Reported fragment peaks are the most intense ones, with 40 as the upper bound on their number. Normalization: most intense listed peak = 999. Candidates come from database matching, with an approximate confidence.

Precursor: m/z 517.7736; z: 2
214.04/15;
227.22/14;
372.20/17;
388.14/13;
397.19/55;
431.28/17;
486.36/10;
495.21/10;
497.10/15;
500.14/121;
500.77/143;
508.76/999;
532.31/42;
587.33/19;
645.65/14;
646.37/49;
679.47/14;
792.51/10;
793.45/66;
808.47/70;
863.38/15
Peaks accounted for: 431.28 y3; 532.31 y4; 646.37 y5; 793.45 y6; 397.19 y6^2; 508.76 precursor-H2O^2
Proposed peptide: QIFNTFEK(+8)
How sure: firm
Modified residues: a heavy SILAC label on K8; Elemental formula: C42[13C]6H71N9[15N]2O14; Calculated mass: 1033.5324 Da; Error: +0.2 ppm; Cleavages seen: 4 of 7; Residues the ladder does not order: Q1-I2, F6-K8

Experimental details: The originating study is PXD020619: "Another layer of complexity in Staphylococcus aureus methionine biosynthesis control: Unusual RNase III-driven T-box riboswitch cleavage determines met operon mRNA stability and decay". This sample is of Staphylococcus aureus subsp. aureus str. Newman origin. Sample details: strain: Newman; material: cells; medium: chemically defined medium without methionine; treatment: methionine addition after methionine deprivation; dose: 10 mM methionine. Cleaved with trypsin. Low-resolution MS/MS; allow 0.5 m/z on fragment masses.